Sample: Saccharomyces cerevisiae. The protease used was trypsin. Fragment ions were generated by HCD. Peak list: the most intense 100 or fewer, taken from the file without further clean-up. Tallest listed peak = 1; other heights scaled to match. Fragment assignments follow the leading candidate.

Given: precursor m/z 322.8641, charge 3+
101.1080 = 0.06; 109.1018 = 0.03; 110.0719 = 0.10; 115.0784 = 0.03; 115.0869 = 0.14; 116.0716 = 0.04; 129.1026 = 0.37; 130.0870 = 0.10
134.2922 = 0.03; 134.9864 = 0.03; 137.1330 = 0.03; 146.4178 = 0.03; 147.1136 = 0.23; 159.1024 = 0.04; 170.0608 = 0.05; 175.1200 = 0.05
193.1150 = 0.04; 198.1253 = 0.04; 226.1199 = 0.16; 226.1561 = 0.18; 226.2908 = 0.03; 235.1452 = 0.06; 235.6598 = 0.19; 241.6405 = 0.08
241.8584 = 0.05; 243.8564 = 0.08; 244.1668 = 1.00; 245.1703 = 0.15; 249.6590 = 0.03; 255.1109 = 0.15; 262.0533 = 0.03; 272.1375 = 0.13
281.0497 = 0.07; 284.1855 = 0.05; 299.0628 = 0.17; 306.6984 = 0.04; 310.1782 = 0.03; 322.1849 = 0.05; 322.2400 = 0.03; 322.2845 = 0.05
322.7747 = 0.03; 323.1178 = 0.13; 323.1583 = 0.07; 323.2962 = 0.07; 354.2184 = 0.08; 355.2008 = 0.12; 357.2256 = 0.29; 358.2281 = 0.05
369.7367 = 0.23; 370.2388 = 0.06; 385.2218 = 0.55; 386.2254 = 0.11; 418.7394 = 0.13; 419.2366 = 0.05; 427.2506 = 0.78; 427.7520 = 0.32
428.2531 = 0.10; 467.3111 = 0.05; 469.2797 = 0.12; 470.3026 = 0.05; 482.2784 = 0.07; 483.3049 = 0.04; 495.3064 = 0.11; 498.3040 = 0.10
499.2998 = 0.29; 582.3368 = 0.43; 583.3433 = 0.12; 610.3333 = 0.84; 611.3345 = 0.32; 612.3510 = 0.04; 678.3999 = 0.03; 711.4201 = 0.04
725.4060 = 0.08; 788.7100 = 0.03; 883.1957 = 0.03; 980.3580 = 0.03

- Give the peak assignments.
  101.11 = immonium K; 129.10 = y(1)-H2O; 130.09 = y(1)-NH3; 147.11 = y(1); 193.12 = b(3)++; 198.13 = int PQ-CO; 226.12 = int PQ; 226.16 = y(2)-H2O; 235.15 = y(4)++; 244.17 = y(2); 245.17 = y(2) isotope; 249.66 = b(4)++; 272.14 = int DR; 354.22 = y(3)-H2O; 355.20 = y(3)-NH3; 357.23 = a(3); 358.23 = a(3) isotope; 369.74 = y(6)++; 370.24 = y(6)++ isotope; 385.22 = b(3); 386.23 = b(3) isotope; 418.74 = y(7)-NH3++; 427.25 = y(7)++; 427.75 = y(7)++ isotope; 428.25 = y(7)++ 2nd isotope; 469.28 = y(4); 482.28 = int DRIP; 495.31 = int RIPQ; 498.30 = b(4)

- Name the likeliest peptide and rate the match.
  IDRIPQPK
Probability: 99%

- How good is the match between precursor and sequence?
  Calculated m/z 322.8625 implies an error of +4.8 ppm.

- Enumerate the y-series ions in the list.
  y1, y2, y4, y6 and y7.

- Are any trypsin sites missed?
  Yes: after R3 (1 in all).

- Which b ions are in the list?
  b3 and b4.